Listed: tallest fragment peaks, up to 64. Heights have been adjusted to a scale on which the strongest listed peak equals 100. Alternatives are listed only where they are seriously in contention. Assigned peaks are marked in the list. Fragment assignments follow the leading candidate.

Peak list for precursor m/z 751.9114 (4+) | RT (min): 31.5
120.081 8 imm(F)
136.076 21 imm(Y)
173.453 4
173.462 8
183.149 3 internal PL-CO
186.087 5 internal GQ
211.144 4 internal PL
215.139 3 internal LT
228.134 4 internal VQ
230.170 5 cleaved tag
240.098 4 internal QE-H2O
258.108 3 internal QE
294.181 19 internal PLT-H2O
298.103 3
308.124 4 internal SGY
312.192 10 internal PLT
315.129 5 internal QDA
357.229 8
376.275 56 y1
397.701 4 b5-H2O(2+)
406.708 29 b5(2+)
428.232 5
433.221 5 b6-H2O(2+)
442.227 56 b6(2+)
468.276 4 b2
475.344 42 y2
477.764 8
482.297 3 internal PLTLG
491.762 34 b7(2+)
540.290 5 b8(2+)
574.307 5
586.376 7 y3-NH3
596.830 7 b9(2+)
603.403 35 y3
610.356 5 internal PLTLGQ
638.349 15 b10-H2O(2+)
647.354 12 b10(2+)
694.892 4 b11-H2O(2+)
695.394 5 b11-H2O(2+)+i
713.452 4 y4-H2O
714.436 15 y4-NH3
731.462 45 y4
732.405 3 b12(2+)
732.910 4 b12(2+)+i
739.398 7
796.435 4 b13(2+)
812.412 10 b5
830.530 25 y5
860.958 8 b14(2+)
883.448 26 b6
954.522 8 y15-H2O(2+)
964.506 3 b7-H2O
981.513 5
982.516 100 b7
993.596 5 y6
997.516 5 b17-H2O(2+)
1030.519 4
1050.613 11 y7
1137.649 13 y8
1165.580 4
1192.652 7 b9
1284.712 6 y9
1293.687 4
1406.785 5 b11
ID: (+229.16)-THTQDAVPLTLGQEFSGYVQQVK(+229.16)
Reliability: almost certain, 99%
Elemental formula: C129[13C]8H216N32[15N]2O41 | Calculated mass: 3003.6071 Da | Share of listed intensity explained: 92% | Bonds covered: 19 of 22 | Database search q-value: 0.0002 | Species: Homo sapiens | Observed mass: 3003.616 Da | Stretches of unproven order: T1-H2, T3-D5

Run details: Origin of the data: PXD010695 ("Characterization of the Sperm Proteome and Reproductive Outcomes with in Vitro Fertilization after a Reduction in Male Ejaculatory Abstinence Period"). Organism: Homo sapiens. The sample: material: sperm from semen; clinical group: normal. Digestion: trypsin. Fragmentation by HCD; spectra measured on Orbitrap Fusion.